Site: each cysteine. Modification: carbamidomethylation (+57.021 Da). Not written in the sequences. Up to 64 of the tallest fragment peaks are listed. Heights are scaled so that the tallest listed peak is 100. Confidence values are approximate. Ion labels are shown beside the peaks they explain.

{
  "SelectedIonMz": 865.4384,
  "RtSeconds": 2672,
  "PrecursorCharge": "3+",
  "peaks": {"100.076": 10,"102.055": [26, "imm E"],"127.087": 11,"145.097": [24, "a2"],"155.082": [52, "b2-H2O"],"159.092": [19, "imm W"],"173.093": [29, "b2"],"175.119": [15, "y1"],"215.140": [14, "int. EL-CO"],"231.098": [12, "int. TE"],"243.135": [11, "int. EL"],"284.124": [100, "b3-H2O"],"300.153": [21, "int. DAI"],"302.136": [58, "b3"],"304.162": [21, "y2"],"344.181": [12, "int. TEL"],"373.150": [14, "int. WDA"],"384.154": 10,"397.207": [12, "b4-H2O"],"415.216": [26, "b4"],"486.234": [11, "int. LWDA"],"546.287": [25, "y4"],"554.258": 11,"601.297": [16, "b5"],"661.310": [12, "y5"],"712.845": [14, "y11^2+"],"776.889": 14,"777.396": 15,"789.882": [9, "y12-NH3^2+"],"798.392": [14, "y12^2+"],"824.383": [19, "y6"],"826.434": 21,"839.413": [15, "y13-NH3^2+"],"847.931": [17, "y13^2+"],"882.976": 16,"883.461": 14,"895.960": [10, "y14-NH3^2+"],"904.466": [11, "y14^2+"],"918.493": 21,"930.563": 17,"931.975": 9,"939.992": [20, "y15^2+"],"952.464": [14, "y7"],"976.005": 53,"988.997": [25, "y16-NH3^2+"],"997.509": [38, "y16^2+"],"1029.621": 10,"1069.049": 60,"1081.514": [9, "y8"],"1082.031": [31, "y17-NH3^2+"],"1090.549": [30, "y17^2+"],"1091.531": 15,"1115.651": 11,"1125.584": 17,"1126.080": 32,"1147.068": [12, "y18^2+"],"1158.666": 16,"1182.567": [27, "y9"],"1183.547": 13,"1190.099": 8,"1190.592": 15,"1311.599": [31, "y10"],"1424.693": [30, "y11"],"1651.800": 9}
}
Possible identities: {"ATELWDAIVK(+43.01)LETEKYDLEER": 0.85, "another sequence or form": 0.15}
Elemental formula: C115H180N28O40
Calculated mass: 2593.2912 Da
Error: +0.9 ppm
Intensity explained: 68%
Cleavages seen: 18 of 20
Protein match: Troponin T (TNT, Q9XZ71)
Location: 198-218
Species: Periplaneta americana
Precursor neutral mass: 2593.293 Da
Stretches of unproven order: A1-T2, L18-E19

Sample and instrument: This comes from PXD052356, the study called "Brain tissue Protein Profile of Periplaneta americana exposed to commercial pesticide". Species: Periplaneta americana. Brain lysate in urea/thiourea buffer, TCEP/DTT reduction, trypsin digestion, desalting; EASY-nLC 1200 with PepMap C18 50 cm column, 60 min gradient; Q Exactive Plus Orbitrap, m/z 350-2000. Sample details: material: brain tissue; treatment: commercial pesticide (Laxman Rekha). enzyme=trypsin. Note that fragmentation was by HCD.